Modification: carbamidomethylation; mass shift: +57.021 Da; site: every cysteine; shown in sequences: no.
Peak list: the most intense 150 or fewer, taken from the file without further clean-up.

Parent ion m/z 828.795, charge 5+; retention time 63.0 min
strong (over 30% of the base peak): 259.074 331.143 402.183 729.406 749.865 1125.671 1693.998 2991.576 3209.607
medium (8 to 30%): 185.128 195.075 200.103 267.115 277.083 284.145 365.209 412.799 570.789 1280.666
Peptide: MAQALEM[Oxidation]FGPTEDALHQAGIEFVHPAEEVEDGNLNRR at M+2 (0.55)
Observed mass: 4138.939 Da (M+2 peak)
Ions assigned: 729.41 y6; 365.21 y6(2+); 749.87 y13(2+); 331.14 b3; 402.18 b4; 185.13 int. AL; 200.10 int. AQ; 259.07 int. EM[Oxidation]-H2O; 277.08 int. EM[Oxidation]

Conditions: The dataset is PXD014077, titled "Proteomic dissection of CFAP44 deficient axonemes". Source species: Leishmania mexicana MHOM/GT/2001/U1103. Recorded for this sample: strain: MHOM/GT/2001/U1103 Cas9 T7; material: flagellar skeletons (axonemes) of promastigotes; genotype: parental (Cas9 T7); extract: detergent- and salt-insoluble flagellar skeleton fraction. Peptides were produced with trypsin as the protease. Note that the data were acquired on Q Exactive with HCD fragmentation.